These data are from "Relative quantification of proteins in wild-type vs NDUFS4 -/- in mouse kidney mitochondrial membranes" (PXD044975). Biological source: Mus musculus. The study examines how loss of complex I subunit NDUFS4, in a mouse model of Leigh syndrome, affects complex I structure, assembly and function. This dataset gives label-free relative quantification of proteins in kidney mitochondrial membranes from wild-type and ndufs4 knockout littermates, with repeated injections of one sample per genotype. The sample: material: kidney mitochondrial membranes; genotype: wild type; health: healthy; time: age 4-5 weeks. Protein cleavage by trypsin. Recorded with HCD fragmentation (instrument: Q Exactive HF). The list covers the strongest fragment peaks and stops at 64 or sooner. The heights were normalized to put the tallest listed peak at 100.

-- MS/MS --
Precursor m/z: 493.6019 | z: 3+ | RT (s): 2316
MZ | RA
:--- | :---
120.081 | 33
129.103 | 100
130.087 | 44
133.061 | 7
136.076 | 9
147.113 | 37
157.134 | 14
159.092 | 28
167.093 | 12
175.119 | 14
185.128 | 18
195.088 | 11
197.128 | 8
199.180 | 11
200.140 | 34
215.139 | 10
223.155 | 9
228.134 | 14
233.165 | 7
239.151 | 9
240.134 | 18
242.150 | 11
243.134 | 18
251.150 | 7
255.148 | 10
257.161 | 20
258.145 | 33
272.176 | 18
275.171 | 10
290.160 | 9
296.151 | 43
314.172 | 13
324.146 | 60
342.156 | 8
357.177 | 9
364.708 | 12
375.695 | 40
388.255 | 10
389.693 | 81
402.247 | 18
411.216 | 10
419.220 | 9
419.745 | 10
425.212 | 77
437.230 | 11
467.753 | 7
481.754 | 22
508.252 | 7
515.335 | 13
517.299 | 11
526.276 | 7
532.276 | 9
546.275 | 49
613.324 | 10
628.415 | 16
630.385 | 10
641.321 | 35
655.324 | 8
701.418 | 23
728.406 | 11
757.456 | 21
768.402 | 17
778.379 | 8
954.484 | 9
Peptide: HWLFGHALEIQK, probability 0.99
Error: +0.6 ppm
Intensity explained: 69%
Protein: Cytochrome P450 4B1 (Cyp4b1, Q64462)
Residues: 52-63
Order not shown by the fragments: H1-W2, F4-G5
Peak identities: imm(F) (120.081) | y1-H2O+ (129.103) | y1-NH3+ (130.087) | y1+ (147.113) | int AL-CO (157.134) | imm(W) (159.092) | int GH-CO (167.093) | int AL (185.128) | int GH (195.088) | int LE-CO (215.139) | int IQ (242.150) | int LE (243.134) | y2-H2O+ (257.161) | y2-NH3+ (258.145) | y2+ (275.171) | a2+ (296.151) | int ALE (314.172) | b2+ (324.146) | int FGH (342.156) | y3+ (388.255) | b6++ (389.693) | b3-H2O+ (419.220) | y7++ (419.745) | b7++ (425.212) | b3+ (437.230) | b8++ (481.754) | y4+ (517.299) | b9++ (546.275) | a5+ (613.324) | y5+ (630.385) | b5+ (641.321) | y6+ (701.418) | b6+ (778.379)